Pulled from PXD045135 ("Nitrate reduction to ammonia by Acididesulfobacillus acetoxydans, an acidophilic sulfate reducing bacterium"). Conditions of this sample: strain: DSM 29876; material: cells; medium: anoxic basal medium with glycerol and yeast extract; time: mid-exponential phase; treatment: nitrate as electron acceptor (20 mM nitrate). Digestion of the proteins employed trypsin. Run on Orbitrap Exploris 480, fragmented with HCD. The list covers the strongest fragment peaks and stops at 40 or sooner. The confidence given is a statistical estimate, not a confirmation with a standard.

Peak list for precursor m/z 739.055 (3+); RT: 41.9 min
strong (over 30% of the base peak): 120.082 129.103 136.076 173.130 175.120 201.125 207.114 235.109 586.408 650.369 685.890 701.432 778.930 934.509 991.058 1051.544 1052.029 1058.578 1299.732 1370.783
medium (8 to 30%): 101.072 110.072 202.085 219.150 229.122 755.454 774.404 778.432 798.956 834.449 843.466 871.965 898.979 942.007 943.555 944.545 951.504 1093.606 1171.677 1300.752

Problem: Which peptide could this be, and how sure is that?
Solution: ISNSQEWAGAIDEIDGLIKR, probability 0.99

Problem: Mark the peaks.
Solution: imm(Q) (101.072); a2 (173.130); y1 (175.120); b2 (201.125); SN internal (202.085); ID internal (229.122); y5 (586.408); y12++ (650.369); y13++ (685.890); y6 (701.432); y14++ (778.930); y15-H2O++ (834.449); y16-NH3++ (898.979); y8 (943.555); y19++ (1051.544); y9 (1058.578); y10 (1171.677); y12 (1299.732); y13 (1370.783)

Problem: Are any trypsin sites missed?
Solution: 1, after K19.

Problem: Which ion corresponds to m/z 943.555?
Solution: m/z 943.555 is labelled y8, which refers to the last 8 residues (EIDGLIKR), charge 1+.

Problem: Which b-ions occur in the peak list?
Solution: b2.

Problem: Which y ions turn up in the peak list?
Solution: y1, y5, y6, y8, y9, y10, y12, y13, y14 and y19.